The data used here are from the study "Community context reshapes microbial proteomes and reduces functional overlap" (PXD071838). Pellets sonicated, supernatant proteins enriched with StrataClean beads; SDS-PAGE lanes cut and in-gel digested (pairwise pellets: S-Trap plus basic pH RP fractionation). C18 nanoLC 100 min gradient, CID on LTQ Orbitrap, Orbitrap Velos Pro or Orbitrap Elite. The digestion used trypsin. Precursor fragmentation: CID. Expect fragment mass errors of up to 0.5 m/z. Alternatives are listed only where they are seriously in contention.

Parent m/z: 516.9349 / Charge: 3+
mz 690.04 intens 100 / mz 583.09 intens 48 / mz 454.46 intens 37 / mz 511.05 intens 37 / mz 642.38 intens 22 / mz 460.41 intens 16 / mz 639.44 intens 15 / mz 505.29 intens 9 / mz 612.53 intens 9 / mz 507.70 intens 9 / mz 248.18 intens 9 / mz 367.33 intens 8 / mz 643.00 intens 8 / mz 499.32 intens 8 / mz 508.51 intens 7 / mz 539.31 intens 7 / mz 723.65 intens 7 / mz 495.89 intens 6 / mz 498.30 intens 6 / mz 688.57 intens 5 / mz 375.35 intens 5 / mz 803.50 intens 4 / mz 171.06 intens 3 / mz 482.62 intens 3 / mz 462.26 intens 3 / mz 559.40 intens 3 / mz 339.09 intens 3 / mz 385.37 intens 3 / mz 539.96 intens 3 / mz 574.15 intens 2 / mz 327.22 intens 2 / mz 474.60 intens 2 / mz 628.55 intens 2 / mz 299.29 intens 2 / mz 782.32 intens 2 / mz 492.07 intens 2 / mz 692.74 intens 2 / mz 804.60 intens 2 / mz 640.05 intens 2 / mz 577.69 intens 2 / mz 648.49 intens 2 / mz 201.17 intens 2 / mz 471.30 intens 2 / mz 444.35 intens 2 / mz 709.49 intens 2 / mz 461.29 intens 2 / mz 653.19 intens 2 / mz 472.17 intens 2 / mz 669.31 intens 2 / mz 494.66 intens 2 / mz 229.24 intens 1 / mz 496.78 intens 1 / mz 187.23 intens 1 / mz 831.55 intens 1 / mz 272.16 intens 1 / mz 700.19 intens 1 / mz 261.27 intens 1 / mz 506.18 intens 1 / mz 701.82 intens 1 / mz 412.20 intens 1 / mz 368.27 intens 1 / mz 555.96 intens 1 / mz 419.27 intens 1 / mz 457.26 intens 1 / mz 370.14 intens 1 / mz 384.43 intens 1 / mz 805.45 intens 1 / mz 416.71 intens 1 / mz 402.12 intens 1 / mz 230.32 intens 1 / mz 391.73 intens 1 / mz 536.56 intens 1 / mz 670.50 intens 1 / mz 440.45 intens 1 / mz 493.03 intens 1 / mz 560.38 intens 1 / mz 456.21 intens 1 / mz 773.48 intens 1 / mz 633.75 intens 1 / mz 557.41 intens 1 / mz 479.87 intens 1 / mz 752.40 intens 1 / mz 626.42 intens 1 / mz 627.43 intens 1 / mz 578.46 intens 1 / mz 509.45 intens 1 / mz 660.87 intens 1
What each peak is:
| m/z | ion |
|---|---|
| 248.18 | y2 +TK |
| 782.32 | y6 |
| 495.89 | y8++ +AH |
| 539.31 | y9++ +S |
| 583.09 | y10++ +S |
| 639.44 | y11++ +I |
| 690.04 | y12++ +T |
| 171.06 | b2 +GI |
| 385.37 | b4 +TI |
| 559.40 | b6 +SS |
| 505.29 | b10++ |
| 367.33 | b4-H2O |
| 375.35 | b8-H2O++ |
| 642.38 | b12-H2O++ |
| 454.46 | y12-H2O+++ or b5-H2O |
| 460.41 | y7++ or y12+++ |
| 511.05 | precursor-H2O+++ |
| 368.27 | b4-H2O isotope |
| 560.38 | b6 isotope |
Interpretation: GITISSAHIEYETK
Estimated probability: 0.99
Other possibilities: none in contention
Modified residues: none; Mass error: -0.2 ppm; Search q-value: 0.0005